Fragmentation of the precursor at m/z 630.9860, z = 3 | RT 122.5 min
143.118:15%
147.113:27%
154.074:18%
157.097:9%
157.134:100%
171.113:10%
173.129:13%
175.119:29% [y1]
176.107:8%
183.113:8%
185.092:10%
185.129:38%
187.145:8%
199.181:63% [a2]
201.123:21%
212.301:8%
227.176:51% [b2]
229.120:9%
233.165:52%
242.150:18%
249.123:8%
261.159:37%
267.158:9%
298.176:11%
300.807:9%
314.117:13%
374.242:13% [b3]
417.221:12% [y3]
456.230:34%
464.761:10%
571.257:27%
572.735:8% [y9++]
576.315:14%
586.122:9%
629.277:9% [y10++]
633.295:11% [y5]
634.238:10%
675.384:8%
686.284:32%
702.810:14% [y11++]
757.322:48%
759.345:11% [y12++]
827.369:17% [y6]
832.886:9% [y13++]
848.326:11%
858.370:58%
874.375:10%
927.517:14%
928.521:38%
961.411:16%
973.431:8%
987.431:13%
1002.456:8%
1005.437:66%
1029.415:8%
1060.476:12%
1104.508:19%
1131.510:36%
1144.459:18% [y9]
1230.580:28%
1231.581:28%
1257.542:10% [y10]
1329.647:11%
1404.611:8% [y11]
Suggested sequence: ILFIFIDSDH[Carbamidomethyl]TDNQR
Certainty: 90%
Formula: C84H127N23O27
Precursor error: +4.8 ppm
Intensity explained: 21%
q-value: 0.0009
From protein: Protein disulfide-isomerase (P4hb, P04785)
Protein positions: 288-302
Protein's organism: Rattus norvegicus
Order not fixed by the main ion series: D7-D9, T11-D12, N13-Q14

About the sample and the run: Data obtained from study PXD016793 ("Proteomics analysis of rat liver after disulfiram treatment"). Origin (species): Rattus norvegicus. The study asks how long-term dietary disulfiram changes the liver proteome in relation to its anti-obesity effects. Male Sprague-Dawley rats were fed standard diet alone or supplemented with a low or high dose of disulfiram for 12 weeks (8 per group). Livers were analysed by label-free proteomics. Sample details: strain: Sprague-Dawley; material: liver; treatment: none (standard diet alone); dose: 0 mg/kg body weight; medium: standard diet; time: 12 weeks. Protein cleavage by trypsin. MS/MS on Q Exactive, fragmentation by HCD.